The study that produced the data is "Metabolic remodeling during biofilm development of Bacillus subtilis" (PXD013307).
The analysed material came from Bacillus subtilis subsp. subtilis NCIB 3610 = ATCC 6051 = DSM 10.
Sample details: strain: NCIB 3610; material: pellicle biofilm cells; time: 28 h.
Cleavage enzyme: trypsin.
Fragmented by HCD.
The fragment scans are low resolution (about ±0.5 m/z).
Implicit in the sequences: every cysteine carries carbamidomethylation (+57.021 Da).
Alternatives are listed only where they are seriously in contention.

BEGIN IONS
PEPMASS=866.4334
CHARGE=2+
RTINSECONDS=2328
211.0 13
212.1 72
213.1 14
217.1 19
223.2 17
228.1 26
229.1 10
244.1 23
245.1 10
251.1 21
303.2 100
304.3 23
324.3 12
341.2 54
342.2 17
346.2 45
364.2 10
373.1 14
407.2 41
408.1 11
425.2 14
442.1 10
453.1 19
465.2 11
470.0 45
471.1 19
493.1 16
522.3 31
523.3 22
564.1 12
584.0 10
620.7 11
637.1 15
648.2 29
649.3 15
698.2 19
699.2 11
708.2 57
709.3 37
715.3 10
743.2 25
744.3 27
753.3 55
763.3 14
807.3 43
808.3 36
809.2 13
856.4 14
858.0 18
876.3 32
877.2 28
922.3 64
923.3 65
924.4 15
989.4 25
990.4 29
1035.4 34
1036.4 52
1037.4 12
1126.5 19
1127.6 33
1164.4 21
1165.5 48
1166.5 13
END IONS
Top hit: TDEFLHIIDTEDKR
Assignment confidence: 99%
Modified residues: none | Calculated monoisotopic mass: 1730.8475 Da | Matched intensity: 22% | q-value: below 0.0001 | Taxon: Bacillus subtilis
Fragment matches: 217.1 -> b2 | 303.2 -> y2 | 346.2 -> b3 | 465.2 -> a4 | 493.1 -> b4 | 648.2 -> y5 | 649.3 -> y5 13C | 715.3 -> a6 or b12^2 | 743.2 -> b6 | 763.3 -> y6 | 856.4 -> b7 | 876.3 -> y7 | 989.4 -> y8 | 1126.5 -> y9